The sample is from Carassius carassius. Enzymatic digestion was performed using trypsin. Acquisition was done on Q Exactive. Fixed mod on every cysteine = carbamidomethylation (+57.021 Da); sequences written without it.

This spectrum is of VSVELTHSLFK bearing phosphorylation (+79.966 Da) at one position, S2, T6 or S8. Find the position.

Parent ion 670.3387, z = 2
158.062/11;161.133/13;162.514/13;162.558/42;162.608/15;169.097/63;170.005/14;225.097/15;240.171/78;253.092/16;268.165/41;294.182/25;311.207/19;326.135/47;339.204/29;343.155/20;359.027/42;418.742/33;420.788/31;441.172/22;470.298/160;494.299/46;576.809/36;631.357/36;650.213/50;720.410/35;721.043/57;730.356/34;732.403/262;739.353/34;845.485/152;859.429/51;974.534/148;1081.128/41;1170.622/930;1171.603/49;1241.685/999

S2 carries the modification: VS[Phospho]VELTHSLFK. Judged by y6+ at 732.403, y7+ at 845.485 and y8+ at 974.534, the fit is to S2 and not to T6. Compatible with y6+ at 732.403, y7+ at 845.485 and y8+ at 974.534: S2. Not compatible: S8.

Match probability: 99%
Fragment annotation: 169.097 = b2-H3PO4+, 268.165 = b3-H3PO4+, 294.182 = y2+, 494.299 = y4+, 631.357 = y5+, 732.403 = y6+, 845.485 = y7+, 974.534 = y8+